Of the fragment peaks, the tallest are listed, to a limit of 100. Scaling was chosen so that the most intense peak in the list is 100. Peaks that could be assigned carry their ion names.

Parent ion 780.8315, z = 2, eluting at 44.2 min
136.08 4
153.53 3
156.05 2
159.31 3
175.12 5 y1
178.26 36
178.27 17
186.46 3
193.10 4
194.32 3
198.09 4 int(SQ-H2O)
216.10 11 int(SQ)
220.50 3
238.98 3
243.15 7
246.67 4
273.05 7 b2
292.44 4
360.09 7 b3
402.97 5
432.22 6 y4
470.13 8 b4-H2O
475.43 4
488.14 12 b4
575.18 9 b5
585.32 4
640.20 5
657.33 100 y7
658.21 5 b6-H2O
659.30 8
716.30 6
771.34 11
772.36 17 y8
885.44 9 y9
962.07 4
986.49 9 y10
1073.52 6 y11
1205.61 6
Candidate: C(pyrocam)ESQSTLDPGAGEAR
How sure: likely, 75%
Other contenders: none in contention
Neutral mass: 1559.648 Da

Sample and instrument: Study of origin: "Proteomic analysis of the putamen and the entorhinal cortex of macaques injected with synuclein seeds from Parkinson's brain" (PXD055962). Sample conditions: organism: Papio (baboon). Digestion was done with trypsin. Tandem mass spectra were obtained on Orbitrap Fusion Lumos by means of HCD fragmentation.